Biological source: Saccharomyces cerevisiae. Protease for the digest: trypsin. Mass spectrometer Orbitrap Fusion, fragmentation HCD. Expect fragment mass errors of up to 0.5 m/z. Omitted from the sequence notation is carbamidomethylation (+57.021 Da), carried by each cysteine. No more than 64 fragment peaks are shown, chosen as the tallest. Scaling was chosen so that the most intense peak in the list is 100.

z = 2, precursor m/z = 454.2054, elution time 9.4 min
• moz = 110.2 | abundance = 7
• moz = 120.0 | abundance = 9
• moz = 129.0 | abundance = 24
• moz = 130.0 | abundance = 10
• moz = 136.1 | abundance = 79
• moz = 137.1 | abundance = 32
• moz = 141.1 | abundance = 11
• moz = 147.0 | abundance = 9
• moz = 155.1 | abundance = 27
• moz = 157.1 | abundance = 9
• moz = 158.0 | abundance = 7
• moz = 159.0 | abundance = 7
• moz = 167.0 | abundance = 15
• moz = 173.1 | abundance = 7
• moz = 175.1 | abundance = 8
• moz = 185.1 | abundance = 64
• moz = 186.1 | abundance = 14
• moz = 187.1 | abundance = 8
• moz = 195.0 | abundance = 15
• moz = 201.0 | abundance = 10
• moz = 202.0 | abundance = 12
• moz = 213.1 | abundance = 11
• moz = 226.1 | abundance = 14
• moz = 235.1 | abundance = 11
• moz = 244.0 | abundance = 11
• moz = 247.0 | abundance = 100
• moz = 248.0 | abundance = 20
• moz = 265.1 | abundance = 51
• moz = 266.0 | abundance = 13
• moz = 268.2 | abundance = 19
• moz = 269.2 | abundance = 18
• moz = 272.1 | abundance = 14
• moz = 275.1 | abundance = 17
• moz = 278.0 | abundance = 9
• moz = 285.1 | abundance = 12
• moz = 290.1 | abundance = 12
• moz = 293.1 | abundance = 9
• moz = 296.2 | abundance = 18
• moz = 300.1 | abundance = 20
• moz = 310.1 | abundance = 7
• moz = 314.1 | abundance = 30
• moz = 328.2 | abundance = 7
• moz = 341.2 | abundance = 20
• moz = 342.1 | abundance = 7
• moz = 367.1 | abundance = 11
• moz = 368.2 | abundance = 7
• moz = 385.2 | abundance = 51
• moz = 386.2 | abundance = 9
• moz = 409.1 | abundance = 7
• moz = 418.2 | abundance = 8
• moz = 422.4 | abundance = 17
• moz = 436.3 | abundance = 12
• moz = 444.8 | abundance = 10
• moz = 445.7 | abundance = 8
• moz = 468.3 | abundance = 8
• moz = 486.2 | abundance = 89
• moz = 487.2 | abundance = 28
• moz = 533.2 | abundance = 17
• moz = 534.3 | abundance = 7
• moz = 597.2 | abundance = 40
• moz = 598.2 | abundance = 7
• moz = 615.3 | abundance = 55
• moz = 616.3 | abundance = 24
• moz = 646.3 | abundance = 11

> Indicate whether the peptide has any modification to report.
Yes. To report: a heavy SILAC label on R7.

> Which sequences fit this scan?
EYETAER[Label:13C(6)15N(4)] [0.99]

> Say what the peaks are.
136.1 [immonium Y], 185.1 [y1], 265.1 [a2], 275.1 [b2-H2O], 293.1 [b2], 296.2 [y2-H2O], 314.1 [y2], 385.2 [y3], 386.2 [y3 iso1], 486.2 [y4], 487.2 [y4 iso1], 615.3 [y5], 616.3 [y5 iso1]

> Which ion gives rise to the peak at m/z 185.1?
Assignment for m/z 185.1: y1, i.e. the last residue (R), charge 1+.